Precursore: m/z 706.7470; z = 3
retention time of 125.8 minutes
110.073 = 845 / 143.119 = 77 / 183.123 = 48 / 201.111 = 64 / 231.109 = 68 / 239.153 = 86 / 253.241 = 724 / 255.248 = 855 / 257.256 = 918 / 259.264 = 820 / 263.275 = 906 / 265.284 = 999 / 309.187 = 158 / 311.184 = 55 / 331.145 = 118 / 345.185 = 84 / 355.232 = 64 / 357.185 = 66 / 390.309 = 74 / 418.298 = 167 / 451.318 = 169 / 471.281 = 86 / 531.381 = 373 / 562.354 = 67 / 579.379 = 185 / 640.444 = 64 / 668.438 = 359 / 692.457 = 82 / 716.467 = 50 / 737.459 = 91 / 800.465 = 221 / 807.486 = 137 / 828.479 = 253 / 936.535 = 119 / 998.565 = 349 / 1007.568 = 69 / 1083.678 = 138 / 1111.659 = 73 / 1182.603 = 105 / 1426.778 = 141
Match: (tmtpro)-ILHC(cam)LGLAEDIQK(tmtpro)
ID confidence: secure, 99%
Next best: n/a
Monoisotopic mass: 2117.2164 Da
Mass error: +1.3 ppm
Intensity explained: 37%
Cleavages seen: 12 of 12
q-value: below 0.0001
Protein match: Biliverdin reductase A (Blvra, A0A8C2QCP6)
Organism: Cricetulus griseus
Precursor neutral mass: 2117.219 Da
Order not fixed by the main ion series: none
Explained peaks:
ion	m/z
y1	451.318
y2	579.379
y3	692.457
y4	807.486
y5	936.535
y6	1007.568
b1	418.298
b2	531.381
b3	668.438
b4	828.479
b5++	471.281
b6	998.565
b7	1111.659
b10	1426.778
y2-NH3	562.354
a1	390.309
a3	640.444
internal C(cam)LG	331.145
internal LGLA	355.232
imm(H)	110.073

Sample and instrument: The material is from Cricetulus griseus. Cell pellets lysed in RIPA, reduced/alkylated, on-bead trypsin digestion (KingFisher), TMTpro 16plex labeling, mixed, high-pH reversed-phase fractionation; nanoLC on Aurora C18 column with timsTOF Pro in DDA-PASEF positive mode. Sample details: run type: fraction series; strain: CHO-K1 GS; material: cells; extract: tryptic peptides, high pH reversed-phase fraction; fraction: fraction 4. Digestion was done with trypsin. The mass spectrometer used for acquisition was timsTOF Pro.